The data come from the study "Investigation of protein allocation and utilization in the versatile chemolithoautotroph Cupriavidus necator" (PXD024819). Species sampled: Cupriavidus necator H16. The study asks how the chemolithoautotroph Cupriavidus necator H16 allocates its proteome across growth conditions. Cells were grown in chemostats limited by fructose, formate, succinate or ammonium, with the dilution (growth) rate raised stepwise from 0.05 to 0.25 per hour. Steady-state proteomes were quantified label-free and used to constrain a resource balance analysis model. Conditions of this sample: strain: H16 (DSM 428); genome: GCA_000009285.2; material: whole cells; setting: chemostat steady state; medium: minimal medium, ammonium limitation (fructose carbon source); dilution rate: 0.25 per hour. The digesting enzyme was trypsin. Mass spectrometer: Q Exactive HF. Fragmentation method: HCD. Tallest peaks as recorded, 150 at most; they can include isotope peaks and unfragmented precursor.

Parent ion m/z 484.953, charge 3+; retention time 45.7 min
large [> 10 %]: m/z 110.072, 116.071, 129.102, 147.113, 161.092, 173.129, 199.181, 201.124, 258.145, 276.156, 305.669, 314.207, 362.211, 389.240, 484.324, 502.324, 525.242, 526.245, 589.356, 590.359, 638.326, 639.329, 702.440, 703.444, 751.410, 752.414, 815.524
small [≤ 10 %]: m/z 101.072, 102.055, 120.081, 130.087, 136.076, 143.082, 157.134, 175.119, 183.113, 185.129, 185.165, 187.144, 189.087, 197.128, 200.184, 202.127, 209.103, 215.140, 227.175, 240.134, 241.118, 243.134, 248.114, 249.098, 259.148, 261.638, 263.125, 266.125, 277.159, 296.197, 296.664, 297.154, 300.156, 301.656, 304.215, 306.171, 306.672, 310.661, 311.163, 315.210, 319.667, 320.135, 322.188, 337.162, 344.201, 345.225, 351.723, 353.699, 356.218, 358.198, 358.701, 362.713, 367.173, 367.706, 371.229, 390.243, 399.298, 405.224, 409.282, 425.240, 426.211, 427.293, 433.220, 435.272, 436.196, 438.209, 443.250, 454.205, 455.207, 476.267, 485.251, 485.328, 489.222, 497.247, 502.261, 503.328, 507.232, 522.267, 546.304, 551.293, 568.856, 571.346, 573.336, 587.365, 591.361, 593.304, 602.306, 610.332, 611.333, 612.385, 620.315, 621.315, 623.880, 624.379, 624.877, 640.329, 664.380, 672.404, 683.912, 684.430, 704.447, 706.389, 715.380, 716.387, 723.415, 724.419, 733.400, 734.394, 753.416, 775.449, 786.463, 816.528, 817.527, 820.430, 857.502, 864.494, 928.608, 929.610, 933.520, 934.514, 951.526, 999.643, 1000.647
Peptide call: STQHALLISLIEK
Estimated confidence: 99%
Molecular formula: C65H113N17O20; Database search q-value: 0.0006; Protein: Transcriptional regulator (H16_B0222, Q0K4Q1); Residues: 2-14; Organism: Cupriavidus necator; Measured neutral mass: 1451.837 Da; Order taken from the database: S1-T2
Ion assignments: Imm-Q at 101.072, Imm-E at 102.055, Imm-H at 110.072, y1-H2O+ at 129.102, y1-NH3+ at 130.087, y1+ at 147.113, AL-CO internal at 157.134, a2+ at 161.092, IS-CO internal at 173.129, IS-H2O internal at 183.113, AL internal at 185.129, b2+ at 189.087, LL-CO internal at 199.181, LL-CO internal isotope at 200.184, IS internal at 201.124, IS internal isotope at 202.127, HA internal at 209.103, IE-CO internal at 215.140, LL internal at 227.175, IE internal at 243.134, y2-H2O+ at 258.145, y2-H2O+ isotope at 259.148, b5++ at 263.125, QH internal at 266.125, y2+ at 276.156, y2+ isotope at 277.159, LIS-H2O internal at 296.197, b6-H2O++ at 310.661, b6-H2O++ isotope at 311.163, LIS internal at 314.207, LIS internal isotope at 315.210, b6++ at 319.667, HAL internal at 322.188, QHA internal at 337.162, y6++ at 351.723, LIE internal at 356.218, TQH internal at 367.173, y3-H2O+ at 371.229, y3+ at 389.240, y3+ isotope at 390.243, a4+ at 426.211, LLIS internal at 427.293, HALL internal at 435.272, b4-H2O+ at 436.196, TQHA internal at 438.209, SLIE internal at 443.250, b4+ at 454.205, b4+ isotope at 455.207, b9++ at 476.267, a5+ at 497.247, y4+ at 502.324, y4+ isotope at 503.328, b5-H2O+ at 507.232, b5+ at 525.242, b5+ isotope at 526.245, y10++ at 568.856, y5-H2O+ at 571.346, y5+ at 589.356, y5+ isotope at 590.359, y5+ 2nd isotope at 591.361, a6+ at 610.332, a6+ isotope at 611.333, b6-H2O+ at 620.315, b6-H2O+ isotope at 621.315, y11-H2O++ at 623.880, y11-H2O++ isotope at 624.379, y11-H2O++ 2nd isotope at 624.877, b6+ at 638.326, b6+ isotope at 639.329, b6+ 2nd isotope at 640.329, y6-H2O+ at 684.430, y6+ at 702.440, y6+ isotope at 703.444, y6+ 2nd isotope at 704.447, a7+ at 723.415, a7+ isotope at 724.419, b7-H2O+ at 733.400, b7+ at 751.410, b7+ isotope at 752.414, b7+ 2nd isotope at 753.416, y7+ at 815.524, y7+ isotope at 816.528, y7+ 2nd isotope at 817.527, b8+ at 864.494, y8+ at 928.608, y8+ isotope at 929.610, b9-H2O+ at 933.520, b9+ at 951.526, y9+ at 999.643, y9+ isotope at 1000.647